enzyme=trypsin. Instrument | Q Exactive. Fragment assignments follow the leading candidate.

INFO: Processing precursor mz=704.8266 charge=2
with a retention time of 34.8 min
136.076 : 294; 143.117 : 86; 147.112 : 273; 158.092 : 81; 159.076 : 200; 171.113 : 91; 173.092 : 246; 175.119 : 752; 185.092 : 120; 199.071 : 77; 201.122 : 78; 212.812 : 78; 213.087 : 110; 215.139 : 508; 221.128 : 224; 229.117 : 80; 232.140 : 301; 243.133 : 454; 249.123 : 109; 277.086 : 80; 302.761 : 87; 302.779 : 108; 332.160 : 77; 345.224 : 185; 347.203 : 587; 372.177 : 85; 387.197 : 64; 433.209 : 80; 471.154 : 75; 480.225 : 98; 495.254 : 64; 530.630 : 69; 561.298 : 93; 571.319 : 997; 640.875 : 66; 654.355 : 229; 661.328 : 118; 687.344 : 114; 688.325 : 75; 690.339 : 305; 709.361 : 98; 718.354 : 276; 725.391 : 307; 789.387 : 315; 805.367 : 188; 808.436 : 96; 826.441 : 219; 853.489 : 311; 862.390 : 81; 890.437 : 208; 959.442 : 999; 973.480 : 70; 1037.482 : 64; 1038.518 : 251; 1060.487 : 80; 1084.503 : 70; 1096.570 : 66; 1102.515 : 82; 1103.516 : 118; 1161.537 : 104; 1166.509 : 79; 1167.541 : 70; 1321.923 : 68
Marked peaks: 175.119 y1 | 232.140 y2 | 345.224 y3 | 571.319 y5 | 718.354 y6 | 789.387 y7 | 890.437 y8 | 1037.482 y9 | 1166.509 y10 | 243.133 b2 | 372.177 b3 | 158.092 y1-NH3 | 654.355 y6-CH4SO | 725.391 y7-CH4SO | 826.441 y8-CH4SO | 973.480 y9-CH4SO | 1102.515 y10-CH4SO | 215.139 a2
Best candidate: IEEM(+15.99)TAM(+15.99)PEIGR, probability 0.99
PTMs: oxidation on M4 and oxidation on M7
Formula: C57H97N15O22S2
Calculated mass: 1407.6374 Da
Share of listed intensity explained: 43%
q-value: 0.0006
Precursor neutral mass: 1407.639 Da
Residues whose order the peaks leave open: I1-E2, P8-E9